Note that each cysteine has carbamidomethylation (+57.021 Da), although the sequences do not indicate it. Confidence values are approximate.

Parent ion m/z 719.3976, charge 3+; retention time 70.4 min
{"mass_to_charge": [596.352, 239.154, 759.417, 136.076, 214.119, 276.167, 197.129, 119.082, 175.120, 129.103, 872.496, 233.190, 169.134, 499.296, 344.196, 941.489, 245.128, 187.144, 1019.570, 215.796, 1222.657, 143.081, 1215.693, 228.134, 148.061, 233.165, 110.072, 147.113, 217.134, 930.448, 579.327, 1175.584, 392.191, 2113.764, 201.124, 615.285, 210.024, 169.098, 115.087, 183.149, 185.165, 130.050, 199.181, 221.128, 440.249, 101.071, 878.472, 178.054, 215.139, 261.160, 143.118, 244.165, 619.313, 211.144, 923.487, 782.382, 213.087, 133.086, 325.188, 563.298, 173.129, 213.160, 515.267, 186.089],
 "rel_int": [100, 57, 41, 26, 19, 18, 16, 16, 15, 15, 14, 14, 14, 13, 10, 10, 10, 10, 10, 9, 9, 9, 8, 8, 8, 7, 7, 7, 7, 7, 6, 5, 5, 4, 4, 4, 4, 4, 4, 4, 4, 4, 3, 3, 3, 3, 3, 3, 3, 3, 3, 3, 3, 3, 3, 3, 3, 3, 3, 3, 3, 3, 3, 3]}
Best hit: AAALTSTDPLPVFLYPPVQR, 90%
PTMs: none
Molecular formula: C101H158N24O28
Theoretical neutral mass: 2155.1677 Da
Mass error: +1.5 ppm
Cleavages seen: 9 of 19
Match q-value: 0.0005
From protein: Pogo transposable element with ZNF domain (Pogz, Q8BZH4)
Precursor neutral mass: 2155.171 Da
Peak annotations: [(101.071, "immonium Q"), (115.087, "a2"), (136.076, "immonium Y"), (143.081, "b2"), (169.134, "int(PV-CO)"), (175.120, "y1"), (183.149, "int(PL-CO)"), (187.144, "int(LT-CO)"), (197.129, "int(PV)"), (211.144, "int(PL)"), (213.087, "int(DP)"), (214.119, "b3"), (215.139, "int(LT)"), (228.134, "int(VQ)"), (233.165, "int(FL-CO)"), (261.160, "int(FL)"), (325.188, "int(PVQ)"), (344.196, "int(PVF)"), (499.296, "y4"), (579.327, "y5-NH3"), (596.352, "y5"), (759.417, "y6"), (872.496, "y7"), (923.487, "b10-H2O"), (941.489, "b10"), (1019.570, "y8"), (1215.693, "y10")]

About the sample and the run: Origin (species): Mus musculus. The enzyme used for digestion was trypsin. The spectra were recorded on Q Exactive HF.